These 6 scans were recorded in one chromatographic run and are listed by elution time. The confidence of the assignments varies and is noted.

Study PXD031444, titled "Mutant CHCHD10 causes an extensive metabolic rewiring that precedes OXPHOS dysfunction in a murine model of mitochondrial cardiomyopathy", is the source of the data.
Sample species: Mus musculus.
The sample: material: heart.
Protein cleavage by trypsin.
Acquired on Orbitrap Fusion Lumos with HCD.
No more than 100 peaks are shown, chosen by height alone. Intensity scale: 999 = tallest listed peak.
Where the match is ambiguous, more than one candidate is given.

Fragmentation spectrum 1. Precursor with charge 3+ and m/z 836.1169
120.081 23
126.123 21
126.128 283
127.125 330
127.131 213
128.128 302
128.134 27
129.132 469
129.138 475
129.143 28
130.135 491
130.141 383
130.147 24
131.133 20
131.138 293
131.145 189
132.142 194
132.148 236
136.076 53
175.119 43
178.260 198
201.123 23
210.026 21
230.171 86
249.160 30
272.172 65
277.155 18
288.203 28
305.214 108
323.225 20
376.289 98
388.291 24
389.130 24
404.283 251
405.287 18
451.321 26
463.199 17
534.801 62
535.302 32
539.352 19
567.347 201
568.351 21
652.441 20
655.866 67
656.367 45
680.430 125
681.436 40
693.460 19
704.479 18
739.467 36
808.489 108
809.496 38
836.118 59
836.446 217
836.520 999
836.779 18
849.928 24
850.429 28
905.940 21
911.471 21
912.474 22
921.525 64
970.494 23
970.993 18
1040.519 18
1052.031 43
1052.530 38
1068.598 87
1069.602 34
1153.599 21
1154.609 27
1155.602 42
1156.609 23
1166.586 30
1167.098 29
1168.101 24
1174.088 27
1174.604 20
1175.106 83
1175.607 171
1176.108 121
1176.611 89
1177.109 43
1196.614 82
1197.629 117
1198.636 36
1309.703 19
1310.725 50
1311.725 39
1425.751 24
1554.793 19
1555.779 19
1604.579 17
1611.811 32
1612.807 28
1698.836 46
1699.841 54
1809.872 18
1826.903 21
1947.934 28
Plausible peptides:
1. [+304.2071]-VYIQSGEDIEFGC[+57.0215]K[+304.2071]PR [high]
Interpreted peaks: 120.081 -> immonium F, 126.123 -> reporter ion, 126.128 -> reporter ion, 127.125 -> reporter ion, 127.131 -> reporter ion, 128.128 -> reporter ion, 128.134 -> reporter ion, 129.132 -> reporter ion, 129.138 -> reporter ion, 129.143 -> reporter ion, 130.135 -> reporter ion, 130.141 -> reporter ion, 130.147 -> reporter ion, 131.133 -> reporter ion, 131.138 -> reporter ion, 131.145 -> reporter ion, 132.142 -> reporter ion, 132.148 -> reporter ion, 136.076 -> immonium Y, 175.119 -> y1, 249.160 -> int YI-CO, 272.172 -> y2, 277.155 -> int YI, 305.214 -> tag ion, 376.289 -> a1, 389.130 -> int SGED, 404.283 -> b1, 405.287 -> b1 iso1, 534.801 -> y6^2, 535.302 -> y6^2 iso1, 539.352 -> a2, 567.347 -> b2, 568.351 -> b2 iso1, 652.441 -> a3, 655.866 -> y8^2, 656.367 -> y8^2 iso1, 680.430 -> b3, 681.436 -> b3 iso1, 704.479 -> y3, 808.489 -> b4, 809.496 -> b4 iso1, 836.118 -> prec^3, 849.928 -> y12^2, 850.429 -> y12^2 iso1, 921.525 -> y5, 970.494 -> y14^2, 970.993 -> y14^2 iso1, 1052.031 -> y15^2, 1052.530 -> y15^2 iso1, 1068.598 -> y6, 1069.602 -> y6 iso1, 1196.614 -> b8, 1197.629 -> y7, 1198.636 -> y7 iso1, 1309.703 -> b9, 1310.725 -> y8, 1311.725 -> y8 iso1, 1425.751 -> y9, 1554.793 -> y10, 1611.811 -> y11, 1612.807 -> y11 iso1, 1698.836 -> y12, 1699.841 -> y12 iso1, 1809.872 -> y13-NH3, 1826.903 -> y13

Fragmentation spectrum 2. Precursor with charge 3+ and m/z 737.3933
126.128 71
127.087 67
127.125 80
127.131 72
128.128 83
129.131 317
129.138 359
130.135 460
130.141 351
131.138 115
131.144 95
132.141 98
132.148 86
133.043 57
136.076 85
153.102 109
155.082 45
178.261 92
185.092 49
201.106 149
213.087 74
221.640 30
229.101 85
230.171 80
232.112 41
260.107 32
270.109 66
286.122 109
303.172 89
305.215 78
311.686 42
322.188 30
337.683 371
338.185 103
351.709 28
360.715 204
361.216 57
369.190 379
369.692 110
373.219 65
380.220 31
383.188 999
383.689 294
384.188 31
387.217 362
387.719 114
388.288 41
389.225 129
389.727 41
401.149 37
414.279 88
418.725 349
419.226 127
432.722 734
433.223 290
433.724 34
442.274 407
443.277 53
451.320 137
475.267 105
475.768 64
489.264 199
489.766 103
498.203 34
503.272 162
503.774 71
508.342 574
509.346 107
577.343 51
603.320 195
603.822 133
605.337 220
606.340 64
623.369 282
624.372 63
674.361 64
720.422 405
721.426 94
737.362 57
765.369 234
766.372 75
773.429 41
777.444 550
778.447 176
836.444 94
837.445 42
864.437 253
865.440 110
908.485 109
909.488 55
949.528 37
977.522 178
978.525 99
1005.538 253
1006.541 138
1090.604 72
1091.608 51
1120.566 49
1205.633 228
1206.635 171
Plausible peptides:
1. [+304.2071]-HYC[+57.0215]VILDPMGPDGK[+304.2071] [high]
Interpreted peaks: 126.128 -> reporter ion, 127.087 -> int GP-CO, 127.125 -> reporter ion, 127.131 -> reporter ion, 128.128 -> reporter ion, 129.131 -> reporter ion, 129.138 -> reporter ion, 130.135 -> reporter ion, 130.141 -> reporter ion, 131.138 -> reporter ion, 131.144 -> reporter ion, 132.141 -> reporter ion, 132.148 -> reporter ion, 133.043 -> immonium C(cam), 136.076 -> immonium Y, 155.082 -> int GP, 185.092 -> int DP-CO, 201.106 -> int PM-CO, 213.087 -> int DP, 221.640 -> b1^2, 229.101 -> int PM, 232.112 -> int C[+57.0215]V-CO, 260.107 -> int C[+57.0215]V, 270.109 -> int GPD, 286.122 -> int PMG, 303.172 -> b2^2, 305.215 -> tag ion, 351.709 -> y4-H2O^2, 360.715 -> y4^2, 361.216 -> y4^2 iso1, 380.220 -> y5-H2O^2, 383.188 -> b3^2, 383.689 -> b3^2 iso1, 384.188 -> b3^2 iso2, 389.225 -> y5^2, 389.727 -> y5^2 iso1, 401.149 -> int DPMG, 414.279 -> a1, 432.722 -> b4^2, 433.223 -> b4^2 iso1, 433.724 -> b4^2 iso2, 442.274 -> b1, 443.277 -> b1 iso1, 451.320 -> y1, 489.264 -> b5^2, 489.766 -> b5^2 iso1, 498.203 -> int PMGPD, 503.272 -> y7^2, 503.774 -> y7^2 iso1, 508.342 -> y2, 509.346 -> y2 iso1, 577.343 -> a2, 603.320 -> b7^2, 603.822 -> b7^2 iso1, 605.337 -> b2, 606.340 -> b2 iso1, 623.369 -> y3, 624.372 -> y3 iso1, 720.422 -> y4, 721.426 -> y4 iso1, 765.369 -> b3, 766.372 -> b3 iso1, 777.444 -> y5, 778.447 -> y5 iso1, 836.444 -> a4, 837.445 -> a4 iso1, 864.437 -> b4, 865.440 -> b4 iso1, 908.485 -> y6, 909.488 -> y6 iso1, 949.528 -> a5, 977.522 -> b5, 978.525 -> b5 iso1, 1005.538 -> y7, 1006.541 -> y7 iso1, 1090.604 -> b6, 1091.608 -> b6 iso1, 1120.566 -> y8, 1205.633 -> b7, 1206.635 -> b7 iso1

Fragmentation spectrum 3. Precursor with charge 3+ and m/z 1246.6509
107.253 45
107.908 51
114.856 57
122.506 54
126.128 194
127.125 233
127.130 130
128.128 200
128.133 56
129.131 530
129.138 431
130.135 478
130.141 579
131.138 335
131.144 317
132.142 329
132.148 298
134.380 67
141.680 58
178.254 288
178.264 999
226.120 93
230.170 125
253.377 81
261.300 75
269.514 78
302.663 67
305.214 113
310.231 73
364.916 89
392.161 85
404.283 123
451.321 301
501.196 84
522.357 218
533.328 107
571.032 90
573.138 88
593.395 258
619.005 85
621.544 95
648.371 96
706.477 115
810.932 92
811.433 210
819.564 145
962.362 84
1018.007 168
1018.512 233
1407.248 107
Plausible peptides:
1. [+304.2071]-VEMFFK[+304.2071]DDANNDPQWSEEQLIAAK[+304.2071] [fairly high]
Interpreted peaks: 126.128 -> reporter ion, 127.125 -> reporter ion, 127.130 -> reporter ion, 128.128 -> reporter ion, 128.133 -> reporter ion, 129.131 -> reporter ion, 129.138 -> reporter ion, 130.135 -> reporter ion, 130.141 -> reporter ion, 131.138 -> reporter ion, 131.144 -> reporter ion, 132.142 -> reporter ion, 132.148 -> reporter ion, 305.214 -> tag ion, 404.283 -> b1, 451.321 -> y1, 522.357 -> y2, 533.328 -> b2, 593.395 -> y3, 706.477 -> y4, 810.932 -> b8^2, 811.433 -> b4, 819.564 -> y5, 1018.007 -> b12^2, 1018.512 -> b12^2 iso1

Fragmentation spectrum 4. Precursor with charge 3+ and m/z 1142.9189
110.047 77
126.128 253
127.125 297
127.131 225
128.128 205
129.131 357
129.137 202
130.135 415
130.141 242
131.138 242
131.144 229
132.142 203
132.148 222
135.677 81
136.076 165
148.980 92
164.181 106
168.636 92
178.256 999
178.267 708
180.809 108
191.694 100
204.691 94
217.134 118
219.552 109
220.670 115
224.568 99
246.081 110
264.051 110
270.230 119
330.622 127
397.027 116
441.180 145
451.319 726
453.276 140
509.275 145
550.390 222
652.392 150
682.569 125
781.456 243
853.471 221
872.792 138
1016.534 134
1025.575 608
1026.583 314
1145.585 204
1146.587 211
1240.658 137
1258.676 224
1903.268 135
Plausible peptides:
1. [+304.2071]-ISFNSYELGSLQVEDEASQPFC[+57.0215]AVK[+304.2071] [fairly high]
Interpreted peaks: 126.128 -> reporter ion, 127.125 -> reporter ion, 127.131 -> reporter ion, 128.128 -> reporter ion, 129.131 -> reporter ion, 129.137 -> reporter ion, 130.135 -> reporter ion, 130.141 -> reporter ion, 131.138 -> reporter ion, 131.144 -> reporter ion, 132.142 -> reporter ion, 132.148 -> reporter ion, 136.076 -> immonium Y, 451.319 -> y1, 550.390 -> y2, 652.392 -> b3, 781.456 -> y4, 853.471 -> b5, 1016.534 -> b6, 1025.575 -> y6, 1026.583 -> y6 iso1, 1145.585 -> b7, 1146.587 -> b7 iso1, 1240.658 -> y8, 1258.676 -> b8

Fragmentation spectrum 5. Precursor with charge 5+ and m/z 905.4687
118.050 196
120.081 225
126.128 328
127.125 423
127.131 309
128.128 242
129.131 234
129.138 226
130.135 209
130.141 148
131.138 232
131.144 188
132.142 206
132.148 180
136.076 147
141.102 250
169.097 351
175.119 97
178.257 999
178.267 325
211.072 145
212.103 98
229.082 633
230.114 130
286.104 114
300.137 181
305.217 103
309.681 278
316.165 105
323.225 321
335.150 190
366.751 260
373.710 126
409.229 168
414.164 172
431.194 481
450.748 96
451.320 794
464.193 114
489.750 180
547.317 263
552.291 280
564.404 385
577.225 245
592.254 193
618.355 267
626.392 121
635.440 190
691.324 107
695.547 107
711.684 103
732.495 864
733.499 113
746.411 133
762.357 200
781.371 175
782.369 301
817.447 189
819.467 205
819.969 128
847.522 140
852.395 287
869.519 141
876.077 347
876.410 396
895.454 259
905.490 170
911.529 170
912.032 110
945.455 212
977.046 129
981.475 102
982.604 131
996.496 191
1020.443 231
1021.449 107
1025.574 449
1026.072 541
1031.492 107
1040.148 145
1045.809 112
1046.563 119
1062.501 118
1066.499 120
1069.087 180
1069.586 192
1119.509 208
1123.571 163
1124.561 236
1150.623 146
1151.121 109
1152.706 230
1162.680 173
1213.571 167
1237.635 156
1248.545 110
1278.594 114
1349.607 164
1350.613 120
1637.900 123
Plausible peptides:
1. [+304.2071]-GGQAQATQGYLEDEHAGAHAEEAFFNTILPAFDPALK[+304.2071] [fairly high]
Interpreted peaks: 120.081 -> immonium F, 126.128 -> reporter ion, 127.125 -> reporter ion, 127.131 -> reporter ion, 128.128 -> reporter ion, 129.131 -> reporter ion, 129.138 -> reporter ion, 130.135 -> reporter ion, 130.141 -> reporter ion, 131.138 -> reporter ion, 131.144 -> reporter ion, 132.142 -> reporter ion, 132.148 -> reporter ion, 136.076 -> immonium Y, 305.217 -> tag ion, 316.165 -> int PAF, 366.751 -> y4^2, 431.194 -> int PAFD, 451.320 -> y1, 547.317 -> b3, 564.404 -> y2, 618.355 -> b4, 635.440 -> y3, 732.495 -> y4, 733.499 -> y4 iso1, 746.411 -> b5, 817.447 -> b6, 847.522 -> y5, 852.395 -> b22^3, 876.077 -> b23^3, 876.410 -> b23^3 iso1, 945.455 -> b15^2, 1045.809 -> b27^3, 1046.563 -> b8, 1162.680 -> y8, 1213.571 -> b21^2

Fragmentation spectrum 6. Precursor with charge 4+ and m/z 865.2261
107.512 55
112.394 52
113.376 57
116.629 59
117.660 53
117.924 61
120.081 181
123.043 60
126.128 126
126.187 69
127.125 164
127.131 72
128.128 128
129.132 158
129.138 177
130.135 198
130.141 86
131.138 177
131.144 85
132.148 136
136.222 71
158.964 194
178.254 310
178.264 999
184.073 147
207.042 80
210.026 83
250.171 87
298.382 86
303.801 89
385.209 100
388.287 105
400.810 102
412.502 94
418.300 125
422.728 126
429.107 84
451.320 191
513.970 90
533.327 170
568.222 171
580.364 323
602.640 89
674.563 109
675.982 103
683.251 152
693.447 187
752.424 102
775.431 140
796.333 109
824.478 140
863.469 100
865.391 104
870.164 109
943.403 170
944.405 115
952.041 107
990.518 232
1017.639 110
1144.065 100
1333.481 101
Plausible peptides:
1. [+304.2071]-IDNQSQPLGNK[+304.2071]VEM[+15.9949]EIVNMLEK[+304.2071] [medium]
2. [+304.2071]-IDNQSQPLGNK[+304.2071]VEMEIVNM[+15.9949]LEK[+304.2071] [very low]
Same sequence; the site is what is uncertain.
Interpreted peaks (best match): 126.128 -> reporter ion, 127.125 -> reporter ion, 127.131 -> reporter ion, 128.128 -> reporter ion, 129.132 -> reporter ion, 129.138 -> reporter ion, 130.135 -> reporter ion, 130.141 -> reporter ion, 131.138 -> reporter ion, 131.144 -> reporter ion, 132.148 -> reporter ion, 418.300 -> b1, 451.320 -> y1, 533.327 -> b2, 580.364 -> y2, 693.447 -> y3, 775.431 -> b4, 824.478 -> y4, 952.041 -> b12^2, 990.518 -> b6